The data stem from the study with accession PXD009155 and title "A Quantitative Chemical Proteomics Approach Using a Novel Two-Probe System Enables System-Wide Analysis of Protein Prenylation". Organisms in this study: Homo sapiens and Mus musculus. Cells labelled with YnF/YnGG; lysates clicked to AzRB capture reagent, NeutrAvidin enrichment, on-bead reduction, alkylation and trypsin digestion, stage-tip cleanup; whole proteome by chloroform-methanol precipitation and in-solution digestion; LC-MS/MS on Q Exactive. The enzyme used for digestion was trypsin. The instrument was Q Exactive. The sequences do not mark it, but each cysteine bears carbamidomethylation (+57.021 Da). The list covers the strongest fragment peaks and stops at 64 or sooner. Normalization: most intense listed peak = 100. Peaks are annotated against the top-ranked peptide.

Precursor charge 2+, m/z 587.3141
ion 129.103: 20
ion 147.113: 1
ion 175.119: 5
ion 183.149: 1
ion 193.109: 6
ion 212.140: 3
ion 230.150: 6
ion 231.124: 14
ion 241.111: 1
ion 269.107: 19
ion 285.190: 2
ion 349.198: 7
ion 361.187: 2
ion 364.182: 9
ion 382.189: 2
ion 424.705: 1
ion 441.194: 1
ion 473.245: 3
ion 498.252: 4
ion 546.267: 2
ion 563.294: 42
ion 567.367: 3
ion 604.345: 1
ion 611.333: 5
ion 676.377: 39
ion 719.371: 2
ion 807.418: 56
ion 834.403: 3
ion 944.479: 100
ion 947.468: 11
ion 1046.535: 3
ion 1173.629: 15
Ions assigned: 175.12 y1; 212.14 b2-H2O; 230.15 b2; 241.11 int. HM-CO; 269.11 int. HM; 349.20 b3-H2O; 382.19 int. HML; 498.25 b4; 546.27 y5-NH3; 563.29 y5; 611.33 b5; 676.38 y6; 807.42 y7; 944.48 y8
Call: TKHMLPSGFR
Probability correct: 99%
Competing matches: none in contention
Modified residues: none
Elemental formula: C52H84N16O13S
Matched intensity: 75%